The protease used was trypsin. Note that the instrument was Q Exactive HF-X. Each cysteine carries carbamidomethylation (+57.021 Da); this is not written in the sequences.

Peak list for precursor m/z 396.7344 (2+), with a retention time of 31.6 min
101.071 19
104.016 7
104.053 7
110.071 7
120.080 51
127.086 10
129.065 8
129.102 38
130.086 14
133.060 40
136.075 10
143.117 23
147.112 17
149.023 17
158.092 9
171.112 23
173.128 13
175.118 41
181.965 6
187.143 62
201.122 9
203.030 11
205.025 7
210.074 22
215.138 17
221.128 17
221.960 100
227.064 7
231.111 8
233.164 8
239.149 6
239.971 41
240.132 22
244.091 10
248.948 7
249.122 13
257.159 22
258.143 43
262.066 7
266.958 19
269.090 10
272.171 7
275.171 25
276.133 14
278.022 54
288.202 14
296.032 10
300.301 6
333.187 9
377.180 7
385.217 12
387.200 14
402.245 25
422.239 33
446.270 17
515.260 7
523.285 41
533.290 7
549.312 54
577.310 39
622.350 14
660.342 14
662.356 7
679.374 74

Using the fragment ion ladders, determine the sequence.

The precursor's neutral mass is 791.454 Da, given m/z 396.7344 and charge 2+.

y ions: C-terminus first, starting mass water plus a proton (19.018):
y1 147.112: +128.094 = K
y2 275.171: +128.059 = Q
y3 422.239: +147.068 = F
y4 523.285: +101.046 = T
y5 622.350: +99.065 = V
y6 679.374: +57.024 = G
Going from the last y ion to the whole peptide (MH+): 113.09 = L/I

The peptide that matches is LGVTFQK, with a calculated mass of 791.454 Da. Note that the steps do not separate L from I.

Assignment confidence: 0.99
Assigned peaks:
147.11,y1
275.17,y2
422.24,y3
523.29,y4
622.35,y5
679.37,y6
171.11,b2
129.10,y1-H2O
130.09,y1-NH3
257.16,y2-H2O
258.14,y2-NH3
662.36,y6-NH3
143.12,a2
377.18,int. TFQ
101.07,Imm-Q
120.08,Imm-F